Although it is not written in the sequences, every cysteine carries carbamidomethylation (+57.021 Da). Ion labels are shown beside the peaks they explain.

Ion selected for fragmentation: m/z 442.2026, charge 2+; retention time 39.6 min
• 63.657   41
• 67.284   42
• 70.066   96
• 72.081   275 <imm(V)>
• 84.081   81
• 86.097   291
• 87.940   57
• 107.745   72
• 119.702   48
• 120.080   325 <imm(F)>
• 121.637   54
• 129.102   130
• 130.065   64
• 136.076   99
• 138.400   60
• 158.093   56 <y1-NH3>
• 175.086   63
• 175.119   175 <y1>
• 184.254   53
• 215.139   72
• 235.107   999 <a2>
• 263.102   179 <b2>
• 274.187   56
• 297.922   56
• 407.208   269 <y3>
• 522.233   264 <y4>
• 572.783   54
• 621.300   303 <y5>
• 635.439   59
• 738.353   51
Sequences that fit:
1) DFVDTMR (prob. 98%)
Precursor mass error: +0.1 ppm
Intensity explained: 64%
Cleavages seen: 4 of 6
Source protein: ATP citrate synthase (ASPBRDRAFT_113236, A0A1L9V0Q9)

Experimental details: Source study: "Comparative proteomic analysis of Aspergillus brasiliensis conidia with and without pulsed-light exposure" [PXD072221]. Taxonomy: Aspergillus brasiliensis CBS 101740. Experimental condition: strain: CBS 101740; material: conidia; treatment: untreated control; dose: 0 J/cm2. Protein cleavage by trypsin. Mass spectrometer: Q Exactive HF.